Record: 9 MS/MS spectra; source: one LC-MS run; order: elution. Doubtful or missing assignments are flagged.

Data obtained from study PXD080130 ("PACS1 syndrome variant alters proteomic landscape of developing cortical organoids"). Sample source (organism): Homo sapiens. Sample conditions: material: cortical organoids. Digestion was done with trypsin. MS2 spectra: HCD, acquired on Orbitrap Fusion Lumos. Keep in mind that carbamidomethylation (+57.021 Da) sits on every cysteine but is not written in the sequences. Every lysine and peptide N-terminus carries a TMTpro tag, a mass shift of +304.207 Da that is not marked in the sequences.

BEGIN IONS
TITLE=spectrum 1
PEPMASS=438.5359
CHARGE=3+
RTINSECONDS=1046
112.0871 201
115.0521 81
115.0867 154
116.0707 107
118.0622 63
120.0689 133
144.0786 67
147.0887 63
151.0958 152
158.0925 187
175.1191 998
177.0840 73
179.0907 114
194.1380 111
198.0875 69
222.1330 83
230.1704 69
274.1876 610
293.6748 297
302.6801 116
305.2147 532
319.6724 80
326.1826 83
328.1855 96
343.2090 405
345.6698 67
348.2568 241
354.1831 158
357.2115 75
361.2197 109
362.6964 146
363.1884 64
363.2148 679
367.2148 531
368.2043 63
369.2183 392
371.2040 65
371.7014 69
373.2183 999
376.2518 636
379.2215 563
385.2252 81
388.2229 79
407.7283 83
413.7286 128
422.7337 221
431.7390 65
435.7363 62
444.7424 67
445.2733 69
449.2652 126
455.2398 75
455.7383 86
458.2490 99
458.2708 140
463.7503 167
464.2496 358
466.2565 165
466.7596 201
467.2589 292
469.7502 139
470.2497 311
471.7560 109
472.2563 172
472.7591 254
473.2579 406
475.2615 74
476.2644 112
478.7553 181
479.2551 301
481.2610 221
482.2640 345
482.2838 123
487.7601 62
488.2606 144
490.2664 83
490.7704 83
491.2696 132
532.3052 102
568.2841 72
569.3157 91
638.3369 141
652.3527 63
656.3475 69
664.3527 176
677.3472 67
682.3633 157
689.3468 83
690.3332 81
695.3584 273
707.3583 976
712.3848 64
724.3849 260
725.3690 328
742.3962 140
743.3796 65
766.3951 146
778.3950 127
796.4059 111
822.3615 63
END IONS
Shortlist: {"ASS[Phospho]SRS[Phospho]VR": "45%", "AS[Phospho]SSRS[Phospho]VR": "35%", "ASS[Phospho]S[Phospho]RSVR": "10%"}
Localization is not certain.
Protein match: Lamin-B1 (LMNB1, P20700)
Location: 403-410
Peaks accounted for for the leading candidate: y1 at 175.1191; y2 at 274.1876; b1 at 376.2518; y1-NH3 at 158.0925; y3-H3PO4 at 343.2090; y5-H3PO4²⁺ at 293.6748; b2-H2O at 445.2733; b3-H3PO4 at 532.3052; b5-H3PO4²⁺ at 388.2229; a1 at 348.2568; imm(R-NH3) at 112.0871; tag ion at 305.2147

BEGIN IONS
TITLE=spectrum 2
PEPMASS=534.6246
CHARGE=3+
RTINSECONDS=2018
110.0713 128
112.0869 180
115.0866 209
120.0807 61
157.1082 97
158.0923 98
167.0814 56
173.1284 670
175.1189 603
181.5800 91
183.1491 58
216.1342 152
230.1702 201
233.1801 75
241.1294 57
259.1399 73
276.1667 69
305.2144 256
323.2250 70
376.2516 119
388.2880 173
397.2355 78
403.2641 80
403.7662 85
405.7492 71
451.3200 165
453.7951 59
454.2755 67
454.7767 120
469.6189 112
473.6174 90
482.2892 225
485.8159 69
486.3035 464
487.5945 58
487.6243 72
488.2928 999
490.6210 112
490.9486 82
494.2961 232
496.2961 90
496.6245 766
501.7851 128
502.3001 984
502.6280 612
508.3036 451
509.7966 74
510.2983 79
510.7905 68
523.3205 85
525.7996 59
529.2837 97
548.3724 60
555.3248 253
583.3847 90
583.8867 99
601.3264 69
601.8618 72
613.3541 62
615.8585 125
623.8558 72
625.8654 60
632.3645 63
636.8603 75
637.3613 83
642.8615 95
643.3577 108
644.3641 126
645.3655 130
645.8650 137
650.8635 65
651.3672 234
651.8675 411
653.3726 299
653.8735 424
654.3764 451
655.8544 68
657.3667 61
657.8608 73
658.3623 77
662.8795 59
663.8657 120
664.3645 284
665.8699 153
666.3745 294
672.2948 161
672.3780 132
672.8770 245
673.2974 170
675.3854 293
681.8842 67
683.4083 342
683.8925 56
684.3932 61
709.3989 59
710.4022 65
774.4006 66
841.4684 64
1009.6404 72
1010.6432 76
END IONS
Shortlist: {"AFNRRS[Phospho]PLTR": "90%"}
Protein match: Zinc finger protein 460 (ZNF460, Q14592)
Location: 484-493
Peaks accounted for: y1 at 175.1189; y2 at 276.1667; y4 at 486.3035; b1 at 376.2516; b2 at 523.3205; b3 at 637.3613; b4²⁺ at 397.2355; y1-H2O at 157.1082; y1-NH3 at 158.0923; y2-NH3 at 259.1399; y5-H3PO4 at 555.3248; b6-H3PO4²⁺ at 509.7966; imm(R-NH3) at 112.0869; imm(F) at 120.0807; tag ion at 305.2144; b6-H3PO4²⁺ iso1 at 510.2983

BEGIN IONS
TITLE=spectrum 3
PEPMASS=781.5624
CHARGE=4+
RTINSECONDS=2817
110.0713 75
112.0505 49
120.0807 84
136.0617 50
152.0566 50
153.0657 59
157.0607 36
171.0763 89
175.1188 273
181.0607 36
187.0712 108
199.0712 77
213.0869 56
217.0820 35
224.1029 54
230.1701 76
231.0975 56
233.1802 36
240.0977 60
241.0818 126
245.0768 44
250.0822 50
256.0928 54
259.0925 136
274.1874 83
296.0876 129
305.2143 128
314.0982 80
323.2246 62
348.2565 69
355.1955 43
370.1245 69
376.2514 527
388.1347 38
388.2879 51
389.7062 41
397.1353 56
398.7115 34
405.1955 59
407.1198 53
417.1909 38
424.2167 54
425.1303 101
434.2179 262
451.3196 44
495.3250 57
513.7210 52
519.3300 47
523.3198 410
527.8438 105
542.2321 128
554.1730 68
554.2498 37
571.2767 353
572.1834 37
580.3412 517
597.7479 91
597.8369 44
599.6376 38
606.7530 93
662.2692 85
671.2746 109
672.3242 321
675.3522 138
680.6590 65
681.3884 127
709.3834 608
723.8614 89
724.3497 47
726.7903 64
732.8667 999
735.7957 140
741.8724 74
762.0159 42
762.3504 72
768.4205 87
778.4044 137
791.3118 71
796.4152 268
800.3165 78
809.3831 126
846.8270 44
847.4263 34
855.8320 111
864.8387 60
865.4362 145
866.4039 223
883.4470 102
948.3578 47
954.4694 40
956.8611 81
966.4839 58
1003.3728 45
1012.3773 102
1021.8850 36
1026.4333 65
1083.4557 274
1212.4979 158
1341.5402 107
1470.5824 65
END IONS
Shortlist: {"AFGESSTES[Phospho]DEEEEEGCGHTHCVR": "90%", "AFGESST[Phospho]ESDEEEEEGCGHTHCVR": "5%"}
Localization is not certain.
Protein match: E3 ubiquitin-protein ligase PPP1R11 (PPP1R11, O60927)
Location: 69-92
Peaks accounted for for the leading candidate: y1 at 175.1188; y2 at 274.1874; y3 at 434.2179; y4 at 571.2767; y5 at 672.3242; y6 at 809.3831; y6²⁺ at 405.1955; y7 at 866.4039; y8 at 1026.4333; y8²⁺ at 513.7210; y9 at 1083.4557; y9²⁺ at 542.2321; y10 at 1212.4979; y10²⁺ at 606.7530; y11 at 1341.5402; y11²⁺ at 671.2746; y12 at 1470.5824; y12²⁺ at 735.7957; y13²⁺ at 800.3165; y14²⁺ at 864.8387; b1 at 376.2514; b2 at 523.3198; b3 at 580.3412; b4 at 709.3834; b5 at 796.4152; b6 at 883.4470; y3-NH3 at 417.1909; y4-NH3 at 554.2498; y10-H2O²⁺ at 597.7479; y11-H2O²⁺ at 662.2692; y12-H2O²⁺ at 726.7903; y13-H2O²⁺ at 791.3118; y14-H2O²⁺ at 855.8320; y16-H3PO4²⁺ at 956.8611; b5-H2O at 778.4044; b6-H2O at 865.4362; b7-H2O at 966.4839; a1 at 348.2565; a2 at 495.3250; a4 at 681.3884; a5 at 768.4205; internal GE at 187.0712; internal ES-H2O at 199.0712; internal TE-H2O at 213.0869; internal ES at 217.0820; internal TE at 231.0975; internal EE-H2O at 241.0818; internal DE at 245.0768; internal EE at 259.0925; internal EEE-H2O at 370.1245; internal EEE at 388.1347; imm(H) at 110.0713; imm(F) at 120.0807; tag ion at 305.2143

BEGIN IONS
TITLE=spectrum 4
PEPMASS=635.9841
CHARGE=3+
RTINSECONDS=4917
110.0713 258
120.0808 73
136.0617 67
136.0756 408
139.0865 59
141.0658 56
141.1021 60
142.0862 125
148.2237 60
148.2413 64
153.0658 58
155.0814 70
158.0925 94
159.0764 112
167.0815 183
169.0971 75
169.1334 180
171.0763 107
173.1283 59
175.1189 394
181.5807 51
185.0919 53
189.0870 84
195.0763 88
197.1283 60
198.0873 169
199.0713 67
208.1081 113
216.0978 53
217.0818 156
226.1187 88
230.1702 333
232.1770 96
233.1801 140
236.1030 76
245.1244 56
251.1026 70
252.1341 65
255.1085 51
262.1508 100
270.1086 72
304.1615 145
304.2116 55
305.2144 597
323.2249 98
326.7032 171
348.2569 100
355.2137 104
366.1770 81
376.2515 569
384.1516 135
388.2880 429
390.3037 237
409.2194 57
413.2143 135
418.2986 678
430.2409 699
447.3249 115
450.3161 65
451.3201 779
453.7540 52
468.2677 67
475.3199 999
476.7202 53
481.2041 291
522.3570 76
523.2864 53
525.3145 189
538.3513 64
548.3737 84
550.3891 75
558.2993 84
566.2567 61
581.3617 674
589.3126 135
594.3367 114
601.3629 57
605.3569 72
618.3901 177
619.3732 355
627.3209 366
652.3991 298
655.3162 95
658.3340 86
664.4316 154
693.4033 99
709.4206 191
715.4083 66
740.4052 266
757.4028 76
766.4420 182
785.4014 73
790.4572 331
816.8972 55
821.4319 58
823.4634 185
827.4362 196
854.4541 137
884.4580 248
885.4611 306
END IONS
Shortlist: {"IYAGGGTGSLS[Phospho]QPASR": "99%"}
Protein match: Cadherin EGF LAG seven-pass G-type receptor 3 (CELSR3, Q9NYQ7)
Location: 3050-3065
Peaks accounted for: y1 at 175.1189; y2 at 262.1508; y4 at 430.2409; y5 at 558.2993; b1 at 418.2986; b2 at 581.3617; b3 at 652.3991; b4 at 709.4206; b5 at 766.4420; b6 at 823.4634; y1-NH3 at 158.0925; y2-NH3 at 245.1244; y4-NH3 at 413.2143; y6-H3PO4 at 627.3209; y7-H3PO4 at 740.4052; y8-H3PO4 at 827.4362; y9-H3PO4 at 884.4580; a1 at 390.3037; internal GGT-H2O at 198.0873; internal GGT at 216.0978; imm(Y) at 136.0756; tag ion at 305.2144

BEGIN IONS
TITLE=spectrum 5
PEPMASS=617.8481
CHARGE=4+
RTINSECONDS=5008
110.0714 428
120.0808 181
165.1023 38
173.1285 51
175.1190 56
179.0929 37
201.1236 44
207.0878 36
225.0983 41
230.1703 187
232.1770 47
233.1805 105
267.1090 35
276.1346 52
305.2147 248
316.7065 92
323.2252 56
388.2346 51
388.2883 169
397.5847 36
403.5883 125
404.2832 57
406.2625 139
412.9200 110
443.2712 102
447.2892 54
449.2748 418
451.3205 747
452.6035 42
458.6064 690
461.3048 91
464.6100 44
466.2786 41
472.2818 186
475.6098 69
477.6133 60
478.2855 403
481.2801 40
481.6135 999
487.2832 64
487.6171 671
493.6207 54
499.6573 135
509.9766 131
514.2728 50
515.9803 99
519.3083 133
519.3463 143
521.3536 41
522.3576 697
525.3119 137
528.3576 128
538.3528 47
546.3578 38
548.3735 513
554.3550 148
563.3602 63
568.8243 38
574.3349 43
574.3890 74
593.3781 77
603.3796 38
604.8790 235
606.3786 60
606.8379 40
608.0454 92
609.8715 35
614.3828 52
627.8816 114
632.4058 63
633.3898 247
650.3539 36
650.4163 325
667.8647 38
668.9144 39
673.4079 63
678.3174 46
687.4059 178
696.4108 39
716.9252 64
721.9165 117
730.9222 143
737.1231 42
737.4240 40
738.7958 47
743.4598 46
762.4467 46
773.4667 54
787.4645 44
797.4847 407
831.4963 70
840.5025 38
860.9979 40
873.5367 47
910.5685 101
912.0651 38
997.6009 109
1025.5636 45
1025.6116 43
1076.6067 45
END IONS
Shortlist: {"TLSKS[Phospho]EHSLFQAK": "95%"}
Protein match: Neuron navigator 1 (NAV1, Q8NEY1)
Location: 138-150
Peaks accounted for: y1 at 451.3205; y2 at 522.3576; y3 at 650.4163; y4 at 797.4847; y5 at 910.5685; y6 at 997.6009; b1 at 406.2625; b2 at 519.3463; b3 at 606.3786; b6²⁺ at 667.8647; y3-H2O at 632.4058; y3-NH3 at 633.3898; b5-H3PO4²⁺ at 554.3550; b7-H3PO4²⁺ at 687.4059; b8-H3PO4²⁺ at 730.9222; b9-H3PO4²⁺ at 787.4645; b10-H3PO4²⁺ at 860.9979; imm(H) at 110.0714; imm(F) at 120.0808; tag ion at 305.2147

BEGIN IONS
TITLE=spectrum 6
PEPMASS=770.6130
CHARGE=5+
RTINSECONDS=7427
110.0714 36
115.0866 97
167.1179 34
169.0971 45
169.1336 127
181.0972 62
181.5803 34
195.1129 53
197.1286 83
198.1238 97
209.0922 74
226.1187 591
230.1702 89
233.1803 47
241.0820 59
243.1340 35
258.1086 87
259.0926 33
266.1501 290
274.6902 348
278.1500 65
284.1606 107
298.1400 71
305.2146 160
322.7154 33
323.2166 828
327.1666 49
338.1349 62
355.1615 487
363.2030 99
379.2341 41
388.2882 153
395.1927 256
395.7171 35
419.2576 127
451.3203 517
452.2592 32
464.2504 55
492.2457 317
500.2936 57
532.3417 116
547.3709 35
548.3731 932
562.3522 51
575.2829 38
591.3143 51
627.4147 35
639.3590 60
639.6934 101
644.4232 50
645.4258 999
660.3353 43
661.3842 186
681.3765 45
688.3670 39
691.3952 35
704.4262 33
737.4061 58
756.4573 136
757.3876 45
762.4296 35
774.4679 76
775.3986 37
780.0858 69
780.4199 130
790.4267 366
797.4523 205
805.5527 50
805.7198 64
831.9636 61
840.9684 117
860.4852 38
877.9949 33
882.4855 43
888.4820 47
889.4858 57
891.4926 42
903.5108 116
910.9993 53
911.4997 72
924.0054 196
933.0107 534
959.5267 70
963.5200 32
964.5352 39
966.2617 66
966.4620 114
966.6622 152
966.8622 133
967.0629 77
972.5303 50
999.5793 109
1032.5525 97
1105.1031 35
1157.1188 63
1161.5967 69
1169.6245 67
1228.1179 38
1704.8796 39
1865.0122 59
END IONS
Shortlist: {"NLEELEEKSTT[Phospho]PPPAEPVSLPQEPPK": "65%", "NLEELEEKS[Phospho]TTPPPAEPVSLPQEPPK": "15%", "NLEELEEKST[Phospho]TPPPAEPVSLPQEPPK": "15%"}
Localization is not certain.
Protein match: Ras GTPase-activating protein-binding protein 2 (G3BP2, Q9UN86)
Location: 217-242
Peaks accounted for for the leading candidate: y1 at 451.3203; y2 at 548.3731; y2²⁺ at 274.6902; y3 at 645.4258; y3²⁺ at 323.2166; y4 at 774.4679; y6 at 999.5793; y6²⁺ at 500.2936; b1 at 419.2576; b2 at 532.3417; b3 at 661.3842; b4 at 790.4267; b5 at 903.5108; b6 at 1032.5525; b7 at 1161.5967; b8²⁺ at 797.4523; b9²⁺ at 840.9684; b10²⁺ at 891.4926; y3-H2O at 627.4147; y4-H2O at 756.4573; b9-H2O²⁺ at 831.9636; b10-H2O²⁺ at 882.4855; b11-H3PO4 at 1865.0122; b11-H3PO4²⁺ at 933.0107; a4 at 762.4296; internal PP-CO at 167.1179; internal PA at 169.0971; internal PV-CO at 169.1336; internal PP at 195.1129; internal PV at 197.1286; internal PQ-CO at 198.1238; internal PQ at 226.1187; internal EE-H2O at 241.0820; internal LE at 243.1340; internal QE at 258.1086; internal EE at 259.0926; internal PPA at 266.1501; internal PVS at 284.1606; internal PAE at 298.1400; internal PQE at 355.1615; internal PPPA at 363.2030; internal PPAE at 395.1927; internal PPPAE at 492.2457; internal EK at 562.3522; internal PPAEPV at 591.3143; internal EEK at 691.3952; tag ion at 305.2146

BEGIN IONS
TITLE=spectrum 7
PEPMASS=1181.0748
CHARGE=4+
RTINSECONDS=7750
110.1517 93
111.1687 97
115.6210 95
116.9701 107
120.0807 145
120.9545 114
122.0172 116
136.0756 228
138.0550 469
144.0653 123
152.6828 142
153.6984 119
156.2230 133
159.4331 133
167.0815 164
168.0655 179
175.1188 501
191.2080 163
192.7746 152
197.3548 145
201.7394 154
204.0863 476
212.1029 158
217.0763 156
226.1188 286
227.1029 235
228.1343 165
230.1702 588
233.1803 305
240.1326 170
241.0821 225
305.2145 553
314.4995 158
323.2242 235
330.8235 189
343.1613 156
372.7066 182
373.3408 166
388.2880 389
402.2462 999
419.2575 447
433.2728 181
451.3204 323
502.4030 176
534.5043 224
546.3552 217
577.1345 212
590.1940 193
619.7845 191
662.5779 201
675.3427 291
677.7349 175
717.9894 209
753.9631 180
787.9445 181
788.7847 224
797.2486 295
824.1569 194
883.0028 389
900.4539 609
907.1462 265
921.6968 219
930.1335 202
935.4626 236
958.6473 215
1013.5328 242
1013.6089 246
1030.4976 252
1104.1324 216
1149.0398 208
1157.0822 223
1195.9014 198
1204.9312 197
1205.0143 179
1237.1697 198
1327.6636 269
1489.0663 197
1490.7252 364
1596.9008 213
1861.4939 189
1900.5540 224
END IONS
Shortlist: {"NLEEEENLGKGEY[Phospho]QESLRSLEEEGQELPQSADVQR": "55%"}
Peaks accounted for: y1 at 175.1188; y3 at 402.2462; y6 at 675.3427; y8 at 900.4539; y9 at 1013.5328; y12 at 1327.6636; b1 at 419.2575; b6-H2O at 1030.4976; imm(Y) at 136.0756; tag ion at 305.2145

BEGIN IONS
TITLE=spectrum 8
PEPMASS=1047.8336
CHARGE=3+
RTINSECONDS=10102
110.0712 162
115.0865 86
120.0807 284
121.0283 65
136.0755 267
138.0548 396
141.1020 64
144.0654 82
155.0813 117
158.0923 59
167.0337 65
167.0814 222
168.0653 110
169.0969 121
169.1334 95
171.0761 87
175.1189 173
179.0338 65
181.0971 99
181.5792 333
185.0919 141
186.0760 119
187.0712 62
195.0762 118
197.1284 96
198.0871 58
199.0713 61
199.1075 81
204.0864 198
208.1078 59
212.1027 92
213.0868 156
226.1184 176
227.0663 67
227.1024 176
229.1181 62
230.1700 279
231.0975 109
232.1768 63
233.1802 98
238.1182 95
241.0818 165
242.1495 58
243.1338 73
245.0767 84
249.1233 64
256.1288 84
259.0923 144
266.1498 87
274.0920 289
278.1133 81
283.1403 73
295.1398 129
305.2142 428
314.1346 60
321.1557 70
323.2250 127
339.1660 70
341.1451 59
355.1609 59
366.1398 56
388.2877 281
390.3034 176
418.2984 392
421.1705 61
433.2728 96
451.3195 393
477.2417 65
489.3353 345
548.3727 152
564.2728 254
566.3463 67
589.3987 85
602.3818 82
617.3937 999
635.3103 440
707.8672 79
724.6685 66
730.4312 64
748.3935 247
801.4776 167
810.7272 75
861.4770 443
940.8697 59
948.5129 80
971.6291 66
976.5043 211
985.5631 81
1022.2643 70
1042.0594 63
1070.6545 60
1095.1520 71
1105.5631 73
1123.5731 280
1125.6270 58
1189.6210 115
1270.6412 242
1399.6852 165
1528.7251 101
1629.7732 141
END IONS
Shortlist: {"IAQPSM[Oxidation]TAS[Phospho]PQTEEFFDLIASSQSR": "80%", "IAQPSM[Oxidation]T[Phospho]ASPQTEEFFDLIASSQSR": "20%"}
Localization is not certain.
Protein match: G-protein-signaling modulator 1 (GPSM1, Q86YR5)
Location: 537-561
Peaks accounted for for the leading candidate: y1 at 175.1189; y4 at 477.2417; y5 at 564.2728; y6 at 635.3103; y7 at 748.3935; y8 at 861.4770; y9 at 976.5043; y10 at 1123.5731; y11 at 1270.6412; y12 at 1399.6852; y13 at 1528.7251; y14 at 1629.7732; b1 at 418.2984; b2 at 489.3353; b3 at 617.3937; b5 at 801.4776; b6 at 948.5129; y1-NH3 at 158.0923; y10-H2O at 1105.5631; b7-CH4SO at 985.5631; b9-H3PO4 at 1189.6210; a1 at 390.3034; a3 at 589.3987; imm(F) at 120.0807; tag ion at 305.2142

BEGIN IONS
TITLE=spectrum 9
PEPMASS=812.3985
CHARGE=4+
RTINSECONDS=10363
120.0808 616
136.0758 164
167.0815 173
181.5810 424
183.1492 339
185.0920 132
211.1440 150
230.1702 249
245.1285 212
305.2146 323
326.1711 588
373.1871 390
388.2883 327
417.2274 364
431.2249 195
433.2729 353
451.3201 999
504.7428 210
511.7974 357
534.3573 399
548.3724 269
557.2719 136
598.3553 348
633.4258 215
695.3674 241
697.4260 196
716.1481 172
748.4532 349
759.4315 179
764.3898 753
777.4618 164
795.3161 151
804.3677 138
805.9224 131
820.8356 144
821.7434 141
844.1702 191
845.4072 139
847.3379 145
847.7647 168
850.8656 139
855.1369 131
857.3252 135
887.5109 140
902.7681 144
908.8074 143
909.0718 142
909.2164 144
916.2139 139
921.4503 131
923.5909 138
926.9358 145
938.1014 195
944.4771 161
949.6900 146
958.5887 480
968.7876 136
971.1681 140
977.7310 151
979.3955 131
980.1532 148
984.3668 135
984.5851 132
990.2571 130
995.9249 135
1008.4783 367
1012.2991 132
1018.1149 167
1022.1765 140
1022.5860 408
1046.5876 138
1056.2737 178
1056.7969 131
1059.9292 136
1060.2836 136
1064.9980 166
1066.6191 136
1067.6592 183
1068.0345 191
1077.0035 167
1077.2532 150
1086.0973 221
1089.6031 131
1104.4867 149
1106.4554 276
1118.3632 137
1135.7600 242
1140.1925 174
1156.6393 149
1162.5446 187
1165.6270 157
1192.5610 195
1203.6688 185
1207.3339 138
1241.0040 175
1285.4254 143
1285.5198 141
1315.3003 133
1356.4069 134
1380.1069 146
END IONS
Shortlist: {"QFDS[Phospho]PM[Oxidation]PSPFQGGSFTLPLDVM[Oxidation]K": "90%"}
Protein match: Microtubule-associated protein 2 (MAP2, P11137)
Location: 308-330
Peaks accounted for: y1 at 451.3201; y2 at 598.3553; y3 at 697.4260; y6 at 1022.5860; y6²⁺ at 511.7974; b1 at 433.2729; b3 at 695.3674; b6 at 1106.4554; y2-CH4SO at 534.3573; y3-CH4SO at 633.4258; y4-CH4SO at 748.4532; y6-CH4SO at 958.5887; b4-H3PO4 at 764.3898; b6-H3PO4 at 1008.4783; b8-H3PO4 at 1192.5610; internal PLD at 326.1711; internal PFQ at 373.1871; internal PSPFQ at 557.2719; imm(F) at 120.0808; tag ion at 305.2146